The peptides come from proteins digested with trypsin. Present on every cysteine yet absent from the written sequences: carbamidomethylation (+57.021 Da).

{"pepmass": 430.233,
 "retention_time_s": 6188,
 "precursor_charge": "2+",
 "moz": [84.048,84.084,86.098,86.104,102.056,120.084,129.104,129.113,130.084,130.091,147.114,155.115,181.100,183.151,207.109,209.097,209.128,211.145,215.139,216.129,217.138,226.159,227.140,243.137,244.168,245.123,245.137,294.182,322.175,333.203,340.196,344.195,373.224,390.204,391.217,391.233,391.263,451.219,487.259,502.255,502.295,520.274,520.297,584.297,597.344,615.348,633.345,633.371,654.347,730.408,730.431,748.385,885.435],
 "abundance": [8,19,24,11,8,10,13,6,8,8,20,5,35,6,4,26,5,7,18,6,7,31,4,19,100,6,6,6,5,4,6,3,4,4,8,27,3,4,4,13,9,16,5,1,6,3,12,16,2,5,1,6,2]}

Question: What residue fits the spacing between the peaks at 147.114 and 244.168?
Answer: The distance between the peaks is 97.054, which fits the residue mass of proline (P), 97.053.

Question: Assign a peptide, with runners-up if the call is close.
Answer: EPLEFPK
P(correct): 0.99
Runners-up: n/a

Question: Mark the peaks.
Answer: [(147.114, "y1 +K"), (244.168, "y2 +P"), (391.233, "y3 +F"), (520.274, "y4 +E"), (633.371, "y5 +L"), (730.408, "y6 +P"), (129.104, "y1-H2O"), (130.084, "y1-NH3"), (227.140, "y2-NH3"), (373.224, "y3-H2O"), (615.348, "y5-H2O"), (322.175, "b3-H2O"), (451.219, "b4-H2O"), (102.056, "a1"), (183.151, "int(PL-CO)"), (211.145, "int(PL)"), (390.204, "int(LEF)"), (487.259, "int(PLEF)"), (86.098, "imm L/I"), (120.084, "imm F")]